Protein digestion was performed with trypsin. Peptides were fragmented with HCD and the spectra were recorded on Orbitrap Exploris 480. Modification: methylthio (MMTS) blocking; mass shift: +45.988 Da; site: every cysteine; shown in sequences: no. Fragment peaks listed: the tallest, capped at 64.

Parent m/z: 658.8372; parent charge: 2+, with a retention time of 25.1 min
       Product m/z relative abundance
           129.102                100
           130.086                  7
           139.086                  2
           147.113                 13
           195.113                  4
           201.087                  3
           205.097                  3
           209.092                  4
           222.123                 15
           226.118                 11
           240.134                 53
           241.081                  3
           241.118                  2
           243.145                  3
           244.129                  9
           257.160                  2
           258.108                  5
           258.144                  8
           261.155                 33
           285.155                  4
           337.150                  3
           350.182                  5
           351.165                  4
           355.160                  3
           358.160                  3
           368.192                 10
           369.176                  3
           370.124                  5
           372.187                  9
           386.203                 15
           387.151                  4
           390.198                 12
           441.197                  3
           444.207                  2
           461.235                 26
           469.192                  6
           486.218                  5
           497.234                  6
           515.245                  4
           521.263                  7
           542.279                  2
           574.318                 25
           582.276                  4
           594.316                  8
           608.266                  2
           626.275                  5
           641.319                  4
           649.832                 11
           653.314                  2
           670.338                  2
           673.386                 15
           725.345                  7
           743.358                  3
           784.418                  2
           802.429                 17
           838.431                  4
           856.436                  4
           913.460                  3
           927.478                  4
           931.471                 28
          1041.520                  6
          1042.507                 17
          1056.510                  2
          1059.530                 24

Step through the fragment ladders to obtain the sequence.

Given a precursor m/z of 658.8372 and a charge of 2+, the neutral mass equals 1315.660 Da.

y series | from C-terminus | start H2O + H+ (19.018):
y1 147.113: +128.095 = K
y2 261.155: +114.042 = N
y3 390.198: +129.043 = E
y4 461.235: +71.037 = A
y5 574.318: +113.083 = L/I
y6 673.386: +99.068 = V
y7 802.429: +129.043 = E
y8 931.471: +129.042 = E
y9 1059.530: +128.059 = Q
Between the last y ion and the whole peptide (MH+): 257.14 = a mass that would fit E + K, or R + T

Series: b; read from: N-terminus; start: a proton (1.007):
b2 258.144: +257.137 = a mass that would fit E + K, or R + T
b3 386.203: +128.059 = Q
b4 515.245: +129.042 = E
b6 743.358: +228.113 = a mass that would fit D + L/I, or E + V, or M + P
b7 856.436: +113.078 = L/I
b8 927.478: +71.042 = A
b9 1056.510: +129.032 = E
Beyond the last b ion, up to the whole peptide (MH+, less water): 242.15 = a mass that would fit E + L/I, or K + N

Reading, N- to C-terminus: [gap 257.137]QEEVLAENK (unresolved stretches are given as masses). Mass does not tell L from I, so L stands for either.

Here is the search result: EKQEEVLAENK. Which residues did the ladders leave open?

257.137 = EK (calculated 257.138)
Peptide mass: 1315.662 Da (calculated).

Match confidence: very strong, 99%
Assignments: y1-H2O (129.102), y1-NH3 (130.086), y1 (147.113), internal AE (201.087), b2-H2O (240.134), b2-NH3 (241.118), y2-H2O (243.145), y2-NH3 (244.129), internal KQ (257.160), internal QE (258.108), b2 (258.144), y2 (261.155), internal EEV (358.160), b3-H2O (368.192), b3-NH3 (369.176), y3-H2O (372.187), b3 (386.203), internal QEE (387.151), y3 (390.198), y4-NH3 (444.207), y4 (461.235), internal QEEV (486.218), b4-H2O (497.234), b4 (515.245), y9-H2O 2+ (521.263), y5 (574.318), y10 2+ (594.316), b5-H2O (626.275), p-H2O 2+ (649.832), y6 (673.386), b6-H2O (725.345), b6 (743.358), y7-H2O (784.418), y7 (802.429), b7-H2O (838.431), b7 (856.436), y8-H2O (913.460), b8 (927.478), y8 (931.471), y9-H2O (1041.520), y9-NH3 (1042.507), b9 (1056.510), y9 (1059.530)